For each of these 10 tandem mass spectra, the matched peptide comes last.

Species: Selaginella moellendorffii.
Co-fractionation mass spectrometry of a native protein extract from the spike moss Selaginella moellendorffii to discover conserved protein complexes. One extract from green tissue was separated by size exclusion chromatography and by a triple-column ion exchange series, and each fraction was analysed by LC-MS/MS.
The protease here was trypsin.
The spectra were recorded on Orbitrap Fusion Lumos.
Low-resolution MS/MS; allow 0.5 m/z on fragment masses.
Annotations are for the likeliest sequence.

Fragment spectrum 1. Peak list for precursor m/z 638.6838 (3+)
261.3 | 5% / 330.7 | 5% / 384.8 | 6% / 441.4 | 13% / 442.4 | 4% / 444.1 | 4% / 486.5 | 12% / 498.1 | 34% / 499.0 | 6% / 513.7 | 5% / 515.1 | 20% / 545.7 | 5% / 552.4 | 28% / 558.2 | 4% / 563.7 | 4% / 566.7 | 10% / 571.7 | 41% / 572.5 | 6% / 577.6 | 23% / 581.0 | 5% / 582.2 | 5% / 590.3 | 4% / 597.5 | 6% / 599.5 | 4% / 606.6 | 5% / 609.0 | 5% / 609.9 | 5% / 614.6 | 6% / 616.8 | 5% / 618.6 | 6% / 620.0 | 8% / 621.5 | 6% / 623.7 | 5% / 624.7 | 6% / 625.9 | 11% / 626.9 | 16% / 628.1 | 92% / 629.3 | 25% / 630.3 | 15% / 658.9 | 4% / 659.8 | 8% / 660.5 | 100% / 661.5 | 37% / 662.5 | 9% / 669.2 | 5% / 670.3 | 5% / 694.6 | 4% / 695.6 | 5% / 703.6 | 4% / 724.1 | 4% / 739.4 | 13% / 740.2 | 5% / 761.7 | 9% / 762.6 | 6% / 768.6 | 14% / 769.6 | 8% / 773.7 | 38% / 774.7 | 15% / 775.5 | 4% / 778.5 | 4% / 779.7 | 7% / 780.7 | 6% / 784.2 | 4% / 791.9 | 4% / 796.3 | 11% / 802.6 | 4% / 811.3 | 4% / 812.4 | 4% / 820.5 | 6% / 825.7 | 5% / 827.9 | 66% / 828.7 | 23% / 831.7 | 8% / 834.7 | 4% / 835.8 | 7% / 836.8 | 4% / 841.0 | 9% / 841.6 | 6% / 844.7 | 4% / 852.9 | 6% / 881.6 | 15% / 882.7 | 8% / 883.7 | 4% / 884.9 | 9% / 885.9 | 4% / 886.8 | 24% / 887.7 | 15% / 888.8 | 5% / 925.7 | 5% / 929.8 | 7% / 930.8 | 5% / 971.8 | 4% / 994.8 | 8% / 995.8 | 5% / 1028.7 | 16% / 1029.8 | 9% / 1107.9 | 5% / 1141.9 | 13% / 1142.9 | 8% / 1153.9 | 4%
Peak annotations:
- b2, 261.3
- b11++, 515.1
- b12++, 571.7
- b6, 597.5
- b13++, 628.1
- y13++, 659.8
- y6, 660.5
- y6 iso1, 661.5
- b16-H2O++, 768.6
- y7, 773.7
- y7 iso1, 774.7
- y17++, 827.9
- b18++, 884.9
- y8, 886.8
- y8 iso1, 887.7
- b10, 929.8
- b10 iso1, 930.8
- b11, 1028.7
- b11 iso1, 1029.8
- b12, 1141.9
- b12 iso1, 1142.9
Best match: FIPPAASMGGVLLPDSLTK (0.98)
Elemental formula: C88H144N20O25S
Precursor error: -1.9 ppm

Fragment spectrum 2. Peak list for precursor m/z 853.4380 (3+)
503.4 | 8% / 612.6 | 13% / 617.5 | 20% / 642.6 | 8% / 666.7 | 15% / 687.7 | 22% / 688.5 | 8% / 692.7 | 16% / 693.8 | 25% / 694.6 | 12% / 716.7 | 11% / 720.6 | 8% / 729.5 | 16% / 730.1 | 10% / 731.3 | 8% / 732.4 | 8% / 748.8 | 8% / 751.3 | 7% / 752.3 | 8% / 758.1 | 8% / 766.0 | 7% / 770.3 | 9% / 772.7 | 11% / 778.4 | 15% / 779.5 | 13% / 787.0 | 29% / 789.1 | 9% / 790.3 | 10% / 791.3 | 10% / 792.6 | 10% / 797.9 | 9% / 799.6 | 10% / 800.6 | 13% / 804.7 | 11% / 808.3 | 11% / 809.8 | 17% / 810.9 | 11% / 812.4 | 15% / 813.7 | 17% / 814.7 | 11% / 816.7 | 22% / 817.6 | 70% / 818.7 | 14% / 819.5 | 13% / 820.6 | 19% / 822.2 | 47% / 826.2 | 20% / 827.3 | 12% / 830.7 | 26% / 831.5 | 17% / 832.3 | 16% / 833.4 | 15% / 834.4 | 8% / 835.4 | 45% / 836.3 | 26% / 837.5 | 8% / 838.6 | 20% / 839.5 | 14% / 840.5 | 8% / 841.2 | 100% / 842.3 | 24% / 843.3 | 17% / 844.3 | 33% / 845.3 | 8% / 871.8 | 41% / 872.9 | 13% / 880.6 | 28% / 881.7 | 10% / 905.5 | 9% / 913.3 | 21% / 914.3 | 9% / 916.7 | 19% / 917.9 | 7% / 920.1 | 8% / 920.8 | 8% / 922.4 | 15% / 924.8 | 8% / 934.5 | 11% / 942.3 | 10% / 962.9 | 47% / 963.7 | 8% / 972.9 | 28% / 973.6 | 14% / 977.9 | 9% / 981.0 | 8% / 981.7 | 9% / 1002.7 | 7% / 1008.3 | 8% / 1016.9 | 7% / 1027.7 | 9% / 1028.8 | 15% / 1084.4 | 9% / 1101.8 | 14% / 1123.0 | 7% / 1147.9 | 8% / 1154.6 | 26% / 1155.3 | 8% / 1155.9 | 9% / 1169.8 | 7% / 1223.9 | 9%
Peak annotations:
- y5, 503.4
- y6, 617.5
- y7, 716.7
- b13++, 729.5
- b14++, 758.1
- y8, 817.6
- y8 iso1, 818.7
- b15++, 822.2
- b16++, 871.8
- y9, 916.7
- y9 iso1, 917.9
- y17++, 920.1
- b17++, 922.4
- b18-H2O++, 962.9
- b9, 981.7
- b19++, 1028.8
- y11, 1101.8
Best match: LPGQPQVNFNQYAGQVTVNPTTGK (0.90)
Elemental formula: C113H176N32O36
Precursor error: -0.1 ppm

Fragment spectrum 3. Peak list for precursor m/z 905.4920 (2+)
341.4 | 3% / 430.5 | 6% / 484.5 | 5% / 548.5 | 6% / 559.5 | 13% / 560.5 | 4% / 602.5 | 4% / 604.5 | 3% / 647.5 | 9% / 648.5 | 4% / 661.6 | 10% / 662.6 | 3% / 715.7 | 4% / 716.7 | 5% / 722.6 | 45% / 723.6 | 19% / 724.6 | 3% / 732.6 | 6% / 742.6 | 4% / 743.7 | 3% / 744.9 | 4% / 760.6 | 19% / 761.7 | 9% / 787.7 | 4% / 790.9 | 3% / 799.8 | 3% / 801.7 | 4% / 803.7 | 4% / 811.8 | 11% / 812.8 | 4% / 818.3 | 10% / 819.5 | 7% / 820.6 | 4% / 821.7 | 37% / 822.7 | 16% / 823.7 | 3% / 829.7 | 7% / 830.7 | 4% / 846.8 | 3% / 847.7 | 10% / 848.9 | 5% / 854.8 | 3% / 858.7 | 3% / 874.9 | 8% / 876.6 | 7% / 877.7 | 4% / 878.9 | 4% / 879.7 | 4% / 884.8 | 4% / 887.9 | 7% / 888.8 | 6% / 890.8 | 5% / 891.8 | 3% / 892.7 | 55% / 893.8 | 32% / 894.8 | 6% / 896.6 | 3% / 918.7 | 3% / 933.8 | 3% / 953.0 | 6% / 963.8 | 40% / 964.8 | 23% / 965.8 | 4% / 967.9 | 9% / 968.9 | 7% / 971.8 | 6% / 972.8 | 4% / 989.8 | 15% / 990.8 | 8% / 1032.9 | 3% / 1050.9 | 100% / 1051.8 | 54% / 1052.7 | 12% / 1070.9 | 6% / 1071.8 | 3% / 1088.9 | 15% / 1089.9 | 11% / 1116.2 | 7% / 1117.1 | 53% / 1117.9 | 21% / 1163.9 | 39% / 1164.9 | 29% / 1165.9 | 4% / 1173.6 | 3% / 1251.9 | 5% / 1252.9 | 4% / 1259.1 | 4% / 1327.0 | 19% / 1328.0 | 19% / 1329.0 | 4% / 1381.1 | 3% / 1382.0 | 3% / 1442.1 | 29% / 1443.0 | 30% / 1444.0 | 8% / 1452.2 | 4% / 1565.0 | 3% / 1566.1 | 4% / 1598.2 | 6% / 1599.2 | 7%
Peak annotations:
- y4, 430.5
- b5, 484.5
- y5, 559.5
- y5 iso1, 560.5
- b6, 647.5
- b6 iso1, 648.5
- y6, 722.6
- y6 iso1, 723.6
- a7, 732.6
- b7-H2O, 742.6
- b7, 760.6
- b7 iso1, 761.7
- y7-H2O, 803.7
- y7, 821.7
- y7 iso1, 822.7
- b8-H2O, 829.7
- b8-H2O iso1, 830.7
- b8, 847.7
- b8 iso1, 848.9
- y8, 892.7
- y8 iso1, 893.8
- b9, 918.7
- y9, 963.8
- y9 iso1, 964.8
- b10-H2O, 971.8
- b10-H2O iso1, 972.8
- b10, 989.8
- b10 iso1, 990.8
- y10-H2O, 1032.9
- y10, 1050.9
- y10 iso1, 1051.8
- b11-H2O, 1070.9
- b11-H2O iso1, 1071.8
- b11, 1088.9
- b11 iso1, 1089.9
- y11, 1163.9
- y11 iso1, 1164.9
- b12, 1251.9
- b12 iso1, 1252.9
- y12, 1327.0
- y12 iso1, 1328.0
- b13, 1381.1
- y13, 1442.1
- y13 iso1, 1443.0
- b15, 1565.0
- b15 iso1, 1566.1
- y15, 1598.2
- y15 iso1, 1599.2
Best match: LVGVDYLSAAVYEALAR (0.99)
Elemental formula: C83H132N20O25
Precursor error: +1.2 ppm

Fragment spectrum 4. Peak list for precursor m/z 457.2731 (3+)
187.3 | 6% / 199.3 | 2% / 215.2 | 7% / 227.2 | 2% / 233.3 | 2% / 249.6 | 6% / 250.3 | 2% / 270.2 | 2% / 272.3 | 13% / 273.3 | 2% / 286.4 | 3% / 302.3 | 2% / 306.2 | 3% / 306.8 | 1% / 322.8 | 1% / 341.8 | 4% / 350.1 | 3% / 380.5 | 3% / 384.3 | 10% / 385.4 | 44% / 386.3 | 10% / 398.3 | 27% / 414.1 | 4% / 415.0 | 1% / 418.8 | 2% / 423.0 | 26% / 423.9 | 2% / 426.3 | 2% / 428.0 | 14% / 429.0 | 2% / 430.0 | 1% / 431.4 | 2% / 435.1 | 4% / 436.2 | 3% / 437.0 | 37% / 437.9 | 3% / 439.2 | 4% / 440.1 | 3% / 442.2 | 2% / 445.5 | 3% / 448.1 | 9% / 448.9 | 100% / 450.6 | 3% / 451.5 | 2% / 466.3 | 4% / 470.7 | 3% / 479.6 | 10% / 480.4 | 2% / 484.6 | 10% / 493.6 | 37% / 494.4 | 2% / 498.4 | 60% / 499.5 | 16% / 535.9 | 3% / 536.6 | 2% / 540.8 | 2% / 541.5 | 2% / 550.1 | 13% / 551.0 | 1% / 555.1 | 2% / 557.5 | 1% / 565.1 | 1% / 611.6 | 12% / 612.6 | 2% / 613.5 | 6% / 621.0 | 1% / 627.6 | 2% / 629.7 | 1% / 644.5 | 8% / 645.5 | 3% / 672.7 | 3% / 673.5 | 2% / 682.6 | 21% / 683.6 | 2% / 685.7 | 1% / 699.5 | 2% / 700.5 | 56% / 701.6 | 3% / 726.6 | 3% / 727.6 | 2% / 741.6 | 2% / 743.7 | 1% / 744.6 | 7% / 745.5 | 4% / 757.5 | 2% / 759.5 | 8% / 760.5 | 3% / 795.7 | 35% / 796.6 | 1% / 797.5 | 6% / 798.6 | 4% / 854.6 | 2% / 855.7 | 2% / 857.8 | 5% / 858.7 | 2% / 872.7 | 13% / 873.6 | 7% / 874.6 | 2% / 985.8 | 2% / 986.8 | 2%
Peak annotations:
- y2, 272.3
- b7++, 380.5
- y3, 385.4
- y3 iso1, 386.3
- y7-H2O++, 398.3
- b8-H2O++, 428.0
- b8++, 437.0
- b9-H2O++, 484.6
- b9++, 493.6
- y4, 498.4
- y4 iso1, 499.5
- b10++, 550.1
- y5, 611.6
- y5 iso1, 612.6
- a6, 644.5
- b7, 759.5
- b7 iso1, 760.5
- b8, 872.7
- b8 iso1, 873.6
- b9, 985.8
Best match: LKDLSDSLLLPR (0.99)
Elemental formula: C61H108N16O19
Precursor error: -0.1 ppm

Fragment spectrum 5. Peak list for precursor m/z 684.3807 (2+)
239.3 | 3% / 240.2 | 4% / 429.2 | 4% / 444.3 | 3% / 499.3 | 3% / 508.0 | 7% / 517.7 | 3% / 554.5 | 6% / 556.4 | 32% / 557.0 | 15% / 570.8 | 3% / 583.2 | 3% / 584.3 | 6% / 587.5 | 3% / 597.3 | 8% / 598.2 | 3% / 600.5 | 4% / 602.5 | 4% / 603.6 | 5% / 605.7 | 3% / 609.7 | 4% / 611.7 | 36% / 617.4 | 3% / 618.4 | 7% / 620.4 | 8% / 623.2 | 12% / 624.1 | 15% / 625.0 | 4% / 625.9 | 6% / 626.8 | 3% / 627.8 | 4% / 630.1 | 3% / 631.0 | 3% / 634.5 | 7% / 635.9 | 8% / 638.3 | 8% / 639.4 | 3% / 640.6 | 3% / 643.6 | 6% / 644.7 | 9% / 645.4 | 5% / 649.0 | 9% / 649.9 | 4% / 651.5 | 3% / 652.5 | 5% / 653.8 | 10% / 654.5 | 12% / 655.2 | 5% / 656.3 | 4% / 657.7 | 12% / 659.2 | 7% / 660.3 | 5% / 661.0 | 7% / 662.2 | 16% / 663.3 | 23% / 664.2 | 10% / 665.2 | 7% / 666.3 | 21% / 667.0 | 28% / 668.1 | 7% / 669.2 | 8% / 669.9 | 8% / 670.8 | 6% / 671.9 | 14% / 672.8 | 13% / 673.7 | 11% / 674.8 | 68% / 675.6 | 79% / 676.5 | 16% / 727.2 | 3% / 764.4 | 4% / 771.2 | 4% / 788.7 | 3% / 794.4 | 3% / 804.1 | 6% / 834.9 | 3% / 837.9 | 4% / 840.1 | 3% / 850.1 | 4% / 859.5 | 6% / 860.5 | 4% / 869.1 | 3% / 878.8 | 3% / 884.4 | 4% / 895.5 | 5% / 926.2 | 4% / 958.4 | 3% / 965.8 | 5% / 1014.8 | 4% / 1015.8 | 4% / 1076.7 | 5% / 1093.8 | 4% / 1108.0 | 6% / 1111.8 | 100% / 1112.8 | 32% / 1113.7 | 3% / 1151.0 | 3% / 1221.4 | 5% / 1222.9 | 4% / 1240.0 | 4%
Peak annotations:
- b2-H2O, 239.3
- b2-NH3, 240.2
- y4, 444.3
- y10++, 556.4
- b11++ or y11-H2O++, 611.7
- y11++, 620.4
- precursor-H2O++, 675.6
- y10, 1111.8
- y10 iso1, 1112.8
Best match: KQPPESQELLAK (0.95)
Elemental formula: C60H102N16O20
Precursor error: +0.9 ppm

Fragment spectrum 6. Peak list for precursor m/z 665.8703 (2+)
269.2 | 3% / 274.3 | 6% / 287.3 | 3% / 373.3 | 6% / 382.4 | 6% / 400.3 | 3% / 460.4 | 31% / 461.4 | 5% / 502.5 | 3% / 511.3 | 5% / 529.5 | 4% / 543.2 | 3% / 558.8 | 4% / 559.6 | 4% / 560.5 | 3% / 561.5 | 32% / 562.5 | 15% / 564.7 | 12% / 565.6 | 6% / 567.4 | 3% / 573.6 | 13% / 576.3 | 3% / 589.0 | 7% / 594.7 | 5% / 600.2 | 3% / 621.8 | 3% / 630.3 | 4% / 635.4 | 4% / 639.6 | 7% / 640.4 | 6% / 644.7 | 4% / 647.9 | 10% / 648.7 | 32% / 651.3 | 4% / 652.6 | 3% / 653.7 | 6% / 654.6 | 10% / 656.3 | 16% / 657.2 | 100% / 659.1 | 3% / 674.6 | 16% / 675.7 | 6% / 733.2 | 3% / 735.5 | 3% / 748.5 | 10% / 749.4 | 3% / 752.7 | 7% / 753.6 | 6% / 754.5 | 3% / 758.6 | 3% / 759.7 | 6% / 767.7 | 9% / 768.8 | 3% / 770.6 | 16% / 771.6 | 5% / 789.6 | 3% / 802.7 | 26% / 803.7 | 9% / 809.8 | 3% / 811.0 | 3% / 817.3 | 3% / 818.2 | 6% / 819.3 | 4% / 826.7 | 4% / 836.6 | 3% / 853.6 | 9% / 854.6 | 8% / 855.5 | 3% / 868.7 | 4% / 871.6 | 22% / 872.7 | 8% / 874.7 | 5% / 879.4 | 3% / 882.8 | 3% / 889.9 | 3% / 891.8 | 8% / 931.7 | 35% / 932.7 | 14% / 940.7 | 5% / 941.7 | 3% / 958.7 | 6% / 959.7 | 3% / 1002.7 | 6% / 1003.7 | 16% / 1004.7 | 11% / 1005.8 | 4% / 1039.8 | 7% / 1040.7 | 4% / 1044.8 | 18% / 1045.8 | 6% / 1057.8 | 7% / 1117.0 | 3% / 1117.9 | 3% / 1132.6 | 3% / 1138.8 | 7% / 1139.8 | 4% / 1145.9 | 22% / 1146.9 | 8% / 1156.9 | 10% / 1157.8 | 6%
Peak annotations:
- y2, 274.3
- b3, 287.3
- y3, 373.3
- b4-H2O, 382.4
- b4, 400.3
- y4, 460.4
- y4 iso1, 461.4
- b5-H2O, 511.3
- b5, 529.5
- y5, 561.5
- y5 iso1, 562.5
- y10-H2O++, 564.7
- y10++, 573.6
- precursor-H2O++, 657.2
- y6, 674.6
- y6 iso1, 675.7
- b7-H2O, 752.7
- b7, 770.6
- b7 iso1, 771.6
- y7, 802.7
- y7 iso1, 803.7
- b8-H2O, 853.6
- b8, 871.6
- b8 iso1, 872.7
- y8, 931.7
- y8 iso1, 932.7
- b9-H2O, 940.7
- b9, 958.7
- b9 iso1, 959.7
- b10-H2O, 1039.8
- y9, 1044.8
- y9 iso1, 1045.8
- b10, 1057.8
- b11-H2O, 1138.8
- y10, 1145.9
- y10 iso1, 1146.9
- b11, 1156.9
- b11 iso1, 1157.8
Best match: GQTLEQLTSVVR (0.99)
Elemental formula: C56H99N17O20
Precursor error: +0.6 ppm

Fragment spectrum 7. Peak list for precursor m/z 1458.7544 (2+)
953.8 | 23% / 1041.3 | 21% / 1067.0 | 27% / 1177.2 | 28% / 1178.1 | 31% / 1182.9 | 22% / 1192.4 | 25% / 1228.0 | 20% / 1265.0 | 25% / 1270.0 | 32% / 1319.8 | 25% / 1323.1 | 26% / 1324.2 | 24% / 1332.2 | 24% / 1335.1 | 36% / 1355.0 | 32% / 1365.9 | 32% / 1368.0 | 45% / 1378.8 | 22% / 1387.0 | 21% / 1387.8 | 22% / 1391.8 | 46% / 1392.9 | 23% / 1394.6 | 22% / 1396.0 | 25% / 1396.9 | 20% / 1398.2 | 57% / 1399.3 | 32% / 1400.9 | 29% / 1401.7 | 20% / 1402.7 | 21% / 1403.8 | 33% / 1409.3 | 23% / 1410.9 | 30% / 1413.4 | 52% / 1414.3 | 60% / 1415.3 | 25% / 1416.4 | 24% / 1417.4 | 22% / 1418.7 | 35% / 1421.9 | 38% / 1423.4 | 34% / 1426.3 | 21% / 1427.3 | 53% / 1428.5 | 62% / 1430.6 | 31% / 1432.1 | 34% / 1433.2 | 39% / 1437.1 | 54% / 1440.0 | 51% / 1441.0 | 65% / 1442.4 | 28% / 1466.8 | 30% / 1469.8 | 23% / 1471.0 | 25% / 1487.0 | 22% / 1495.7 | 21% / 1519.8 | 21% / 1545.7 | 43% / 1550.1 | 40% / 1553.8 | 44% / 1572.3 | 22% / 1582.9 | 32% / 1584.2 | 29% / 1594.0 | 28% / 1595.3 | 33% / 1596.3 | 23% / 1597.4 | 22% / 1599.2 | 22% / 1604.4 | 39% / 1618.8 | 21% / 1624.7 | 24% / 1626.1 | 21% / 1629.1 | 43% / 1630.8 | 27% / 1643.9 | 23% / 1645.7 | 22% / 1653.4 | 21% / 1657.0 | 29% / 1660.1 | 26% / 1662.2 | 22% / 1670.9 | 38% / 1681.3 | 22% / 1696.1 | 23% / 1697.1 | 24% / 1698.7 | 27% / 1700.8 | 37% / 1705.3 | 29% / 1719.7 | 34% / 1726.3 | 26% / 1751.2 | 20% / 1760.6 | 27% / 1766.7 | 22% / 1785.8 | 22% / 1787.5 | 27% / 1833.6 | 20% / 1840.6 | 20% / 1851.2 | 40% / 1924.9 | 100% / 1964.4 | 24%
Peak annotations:
- b10, 953.8
- b11, 1067.0
- y11, 1265.0
- y24++, 1323.1
- b14, 1368.0
- y26++, 1387.0
- y14, 1550.1
- b16, 1553.8
- y17, 1851.2
- y18, 1964.4
Best match: SGAGIFHLAVIGEDGEVLTQDGLDVIYK (0.90)
Elemental formula: C131H206N32O43
Precursor error: +0.9 ppm

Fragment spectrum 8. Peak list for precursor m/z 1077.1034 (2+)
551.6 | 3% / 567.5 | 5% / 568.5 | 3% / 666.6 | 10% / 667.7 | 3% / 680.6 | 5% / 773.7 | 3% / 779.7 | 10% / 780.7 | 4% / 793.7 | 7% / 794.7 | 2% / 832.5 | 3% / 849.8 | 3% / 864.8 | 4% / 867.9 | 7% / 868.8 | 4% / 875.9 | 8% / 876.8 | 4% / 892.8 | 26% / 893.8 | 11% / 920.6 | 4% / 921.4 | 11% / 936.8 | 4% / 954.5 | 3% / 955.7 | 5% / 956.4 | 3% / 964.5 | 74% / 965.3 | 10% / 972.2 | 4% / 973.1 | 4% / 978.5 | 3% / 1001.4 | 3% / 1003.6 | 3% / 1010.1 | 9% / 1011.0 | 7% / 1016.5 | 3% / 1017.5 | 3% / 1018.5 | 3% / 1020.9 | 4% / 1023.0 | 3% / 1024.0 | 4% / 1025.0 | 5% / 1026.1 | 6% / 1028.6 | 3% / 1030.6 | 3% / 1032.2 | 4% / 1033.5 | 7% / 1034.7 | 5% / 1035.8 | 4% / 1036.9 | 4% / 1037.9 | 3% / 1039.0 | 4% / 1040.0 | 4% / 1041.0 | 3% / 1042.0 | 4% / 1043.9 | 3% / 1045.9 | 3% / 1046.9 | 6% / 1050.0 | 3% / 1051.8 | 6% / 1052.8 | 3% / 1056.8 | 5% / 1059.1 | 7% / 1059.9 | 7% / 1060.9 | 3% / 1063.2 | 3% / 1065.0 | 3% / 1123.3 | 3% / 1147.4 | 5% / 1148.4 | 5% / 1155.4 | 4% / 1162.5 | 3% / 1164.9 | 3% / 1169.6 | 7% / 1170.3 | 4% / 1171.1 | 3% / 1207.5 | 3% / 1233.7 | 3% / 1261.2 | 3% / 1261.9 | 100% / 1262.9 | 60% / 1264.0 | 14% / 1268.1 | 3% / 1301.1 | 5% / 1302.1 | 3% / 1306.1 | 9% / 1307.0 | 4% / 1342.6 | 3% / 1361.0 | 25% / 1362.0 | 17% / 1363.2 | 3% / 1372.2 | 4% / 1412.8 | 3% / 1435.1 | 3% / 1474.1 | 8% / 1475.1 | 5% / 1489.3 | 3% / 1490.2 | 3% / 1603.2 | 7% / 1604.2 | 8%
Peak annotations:
- b5, 551.6
- b6, 680.6
- y7, 773.7
- b7, 793.7
- b7 iso1, 794.7
- a8, 864.8
- b8-NH3, 875.9
- b8-NH3 iso1, 876.8
- b8, 892.8
- b8 iso1, 893.8
- y8, 936.8
- y17++, 964.5
- y9, 1051.8
- y9 iso1, 1052.8
- y10, 1164.9
- y11, 1261.9
- y11 iso1, 1262.9
- y12, 1361.0
- y12 iso1, 1362.0
- b13-NH3, 1435.1
- y13, 1474.1
- y13 iso1, 1475.1
- y14, 1603.2
- y14 iso1, 1604.2
Best match: ILPNIEIVPIDYANTAIQR (0.99)
Elemental formula: C98H161N25O29
Precursor error: +1.4 ppm

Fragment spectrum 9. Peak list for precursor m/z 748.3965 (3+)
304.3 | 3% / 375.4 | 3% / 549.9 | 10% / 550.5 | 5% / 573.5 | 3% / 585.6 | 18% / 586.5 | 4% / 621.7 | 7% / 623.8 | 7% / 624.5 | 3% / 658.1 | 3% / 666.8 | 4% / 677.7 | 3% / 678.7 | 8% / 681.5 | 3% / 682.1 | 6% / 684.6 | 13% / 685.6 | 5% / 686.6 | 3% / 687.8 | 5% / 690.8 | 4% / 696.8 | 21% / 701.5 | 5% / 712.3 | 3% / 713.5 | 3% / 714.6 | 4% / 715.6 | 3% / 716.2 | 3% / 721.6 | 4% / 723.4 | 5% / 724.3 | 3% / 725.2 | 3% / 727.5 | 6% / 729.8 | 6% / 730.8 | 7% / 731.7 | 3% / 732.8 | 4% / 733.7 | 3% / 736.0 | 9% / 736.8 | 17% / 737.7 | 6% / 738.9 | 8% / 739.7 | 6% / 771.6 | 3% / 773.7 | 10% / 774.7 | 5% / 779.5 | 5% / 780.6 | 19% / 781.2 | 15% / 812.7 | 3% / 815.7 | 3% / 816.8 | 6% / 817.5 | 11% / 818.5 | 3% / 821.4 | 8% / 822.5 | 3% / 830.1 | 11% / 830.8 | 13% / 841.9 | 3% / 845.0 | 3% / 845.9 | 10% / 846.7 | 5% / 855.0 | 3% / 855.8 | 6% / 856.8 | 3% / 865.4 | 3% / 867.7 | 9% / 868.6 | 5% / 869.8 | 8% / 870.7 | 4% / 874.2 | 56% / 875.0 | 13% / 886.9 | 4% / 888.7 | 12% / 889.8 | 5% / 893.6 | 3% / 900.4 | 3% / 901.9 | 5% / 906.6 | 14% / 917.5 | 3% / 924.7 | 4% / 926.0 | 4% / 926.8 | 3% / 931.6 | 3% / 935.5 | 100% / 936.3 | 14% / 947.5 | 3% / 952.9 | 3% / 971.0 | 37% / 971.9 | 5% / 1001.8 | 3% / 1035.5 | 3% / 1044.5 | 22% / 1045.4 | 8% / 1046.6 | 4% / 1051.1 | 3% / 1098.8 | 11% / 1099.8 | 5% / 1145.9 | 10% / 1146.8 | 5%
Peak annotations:
- b3, 304.3
- b4, 375.4
- y10++, 549.9
- y5, 585.6
- y5 iso1, 586.5
- b7, 684.6
- b7 iso1, 685.6
- y19+++, 696.8
- b14++, 736.0
- y7, 773.7
- y7 iso1, 774.7
- y14++, 780.6
- y15++ or b16++, 830.1
- y8, 888.7
- y8 iso1, 889.8
- y17++, 935.5
- y18++, 971.0
- y19++, 1044.5
- y10, 1098.8
- y10 iso1, 1099.8
- b11, 1145.9
- b11 iso1, 1146.8
Best match: GVM[Oxidation]APLVGEKFPLDSTPEAIR (0.99)
Elemental formula: C100H163N25O31S
Precursor error: +0.4 ppm

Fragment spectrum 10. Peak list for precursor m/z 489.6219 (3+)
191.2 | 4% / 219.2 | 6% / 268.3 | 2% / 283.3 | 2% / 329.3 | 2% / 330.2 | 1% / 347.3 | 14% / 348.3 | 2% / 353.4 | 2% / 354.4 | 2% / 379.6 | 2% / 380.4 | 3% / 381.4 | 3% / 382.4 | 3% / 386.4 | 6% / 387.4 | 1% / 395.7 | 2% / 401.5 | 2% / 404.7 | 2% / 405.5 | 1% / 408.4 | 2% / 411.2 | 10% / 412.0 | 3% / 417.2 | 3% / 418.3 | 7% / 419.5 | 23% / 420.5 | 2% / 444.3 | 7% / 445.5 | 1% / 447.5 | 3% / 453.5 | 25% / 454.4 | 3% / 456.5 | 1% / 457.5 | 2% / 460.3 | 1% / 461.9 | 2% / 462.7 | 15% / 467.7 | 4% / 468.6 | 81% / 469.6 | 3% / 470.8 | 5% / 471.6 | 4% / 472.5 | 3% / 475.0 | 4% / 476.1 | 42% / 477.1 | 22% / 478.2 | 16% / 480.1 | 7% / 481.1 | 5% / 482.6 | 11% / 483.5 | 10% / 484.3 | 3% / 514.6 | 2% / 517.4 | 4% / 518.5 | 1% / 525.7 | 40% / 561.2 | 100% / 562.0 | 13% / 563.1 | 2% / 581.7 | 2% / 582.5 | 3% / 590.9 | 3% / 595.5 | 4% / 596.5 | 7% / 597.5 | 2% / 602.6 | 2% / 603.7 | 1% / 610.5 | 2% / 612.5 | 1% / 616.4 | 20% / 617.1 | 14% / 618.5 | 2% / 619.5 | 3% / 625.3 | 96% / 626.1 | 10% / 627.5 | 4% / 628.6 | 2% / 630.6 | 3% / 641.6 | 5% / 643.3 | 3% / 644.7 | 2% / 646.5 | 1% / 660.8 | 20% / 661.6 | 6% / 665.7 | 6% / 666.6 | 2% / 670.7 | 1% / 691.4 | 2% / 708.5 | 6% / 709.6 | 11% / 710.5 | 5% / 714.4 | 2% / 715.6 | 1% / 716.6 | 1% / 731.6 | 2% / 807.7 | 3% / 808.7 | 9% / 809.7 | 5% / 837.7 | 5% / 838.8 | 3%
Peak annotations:
- b2, 219.2
- b3, 347.3
- y4, 386.4
- y4 iso1, 387.4
- b4, 418.3
- y8++, 419.5
- b9-H2O++, 468.6
- y9++, 476.1
- y10++, 525.7
- y11++, 561.2
- y12++, 625.3
- y13++, 660.8
Best match: M[Oxidation]AQAVLPIIKPGGR (0.99)
Elemental formula: C65H115N19O17S
Precursor error: -0.0 ppm